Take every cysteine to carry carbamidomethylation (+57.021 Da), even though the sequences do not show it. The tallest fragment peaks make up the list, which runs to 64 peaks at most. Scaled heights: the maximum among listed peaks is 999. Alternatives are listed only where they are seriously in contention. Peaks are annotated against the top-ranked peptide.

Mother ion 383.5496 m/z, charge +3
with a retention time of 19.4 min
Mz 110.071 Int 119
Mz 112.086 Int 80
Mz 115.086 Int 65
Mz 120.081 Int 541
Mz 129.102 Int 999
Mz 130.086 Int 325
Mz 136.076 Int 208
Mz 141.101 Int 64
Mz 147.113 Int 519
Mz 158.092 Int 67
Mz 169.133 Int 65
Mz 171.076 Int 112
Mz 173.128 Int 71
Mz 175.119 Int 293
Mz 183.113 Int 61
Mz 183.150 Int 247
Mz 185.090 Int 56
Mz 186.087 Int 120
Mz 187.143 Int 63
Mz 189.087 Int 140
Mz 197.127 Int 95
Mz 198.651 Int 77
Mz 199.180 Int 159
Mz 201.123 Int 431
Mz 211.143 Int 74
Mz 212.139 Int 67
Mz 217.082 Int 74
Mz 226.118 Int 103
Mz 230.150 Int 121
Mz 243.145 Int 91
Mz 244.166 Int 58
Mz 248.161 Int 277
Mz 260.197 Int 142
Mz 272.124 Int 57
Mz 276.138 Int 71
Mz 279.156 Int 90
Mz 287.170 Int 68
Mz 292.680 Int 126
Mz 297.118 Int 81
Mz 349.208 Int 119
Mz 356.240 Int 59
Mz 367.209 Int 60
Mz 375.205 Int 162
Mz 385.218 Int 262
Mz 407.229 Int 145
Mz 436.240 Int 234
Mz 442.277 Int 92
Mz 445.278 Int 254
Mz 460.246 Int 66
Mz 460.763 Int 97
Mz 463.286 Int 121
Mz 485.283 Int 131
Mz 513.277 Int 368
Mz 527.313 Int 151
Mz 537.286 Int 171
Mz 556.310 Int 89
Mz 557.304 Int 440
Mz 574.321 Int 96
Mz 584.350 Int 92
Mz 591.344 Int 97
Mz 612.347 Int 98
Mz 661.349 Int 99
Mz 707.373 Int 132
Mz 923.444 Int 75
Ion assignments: 147.113 (y1 +K), 248.161 (y2 +T), 349.208 (y3 +T), 436.240 (y4 +S), 537.286 (y5 +T), 460.763 (y8 2+ +RQV), 385.218 (b3 +DLR), 513.277 (b4 +Q), 612.347 (b5 +V), 129.102 (y1-H2O), 130.086 (y1-NH3), 230.150 (y2-H2O), 367.209 (b3-H2O), 201.123 (a2), 485.283 (a4), 584.350 (a5), 112.086 (Imm-R-NH3)
Candidate peptides:
* DLRQVTSTTK: 90%
Modifications: none
Share of listed intensity explained: 43%
Precursor neutral mass: 1147.627 Da
Stretches of unproven order: D1-L2

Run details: Experimental condition: run type: standard. Note that fragmentation was by HCD. Material: synthetic peptides.